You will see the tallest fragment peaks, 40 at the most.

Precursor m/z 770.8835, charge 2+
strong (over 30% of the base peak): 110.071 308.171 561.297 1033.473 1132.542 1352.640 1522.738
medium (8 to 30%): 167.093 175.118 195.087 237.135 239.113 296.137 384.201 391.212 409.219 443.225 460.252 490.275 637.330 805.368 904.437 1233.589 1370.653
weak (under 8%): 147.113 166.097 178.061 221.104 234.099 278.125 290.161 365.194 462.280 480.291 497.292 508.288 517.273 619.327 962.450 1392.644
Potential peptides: {"IGHTVEVEDTPSTR": "very high, 99%"}
Error: -0.3 ppm; Matched intensity: 83%; Bond coverage: 9 of 13; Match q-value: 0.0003; Observed mass: 1539.752 Da
Fragment assignments:
175.118,y1
460.252,y4
561.297,y5
805.368,y7
904.437,y8
1033.473,y9
1132.542,y10
1233.589,y11
1370.653,y12
308.171,b3
409.219,b4
508.288,b5
637.330,b6
443.225,y4-NH3
1352.640,y12-H2O
290.161,b3-H2O
391.212,b4-H2O
490.275,b5-H2O
962.450,b9-H2O
480.291,a5
167.093,internal GH-CO
195.087,internal GH
221.104,internal HT-H2O
239.113,internal HT
278.125,internal GHT-H2O
296.137,internal GHT
110.071,Imm-H

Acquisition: Digestion protease: trypsin. Recorded on Q Exactive. Charge deconvolution was applied to those fragments whose charge was readable.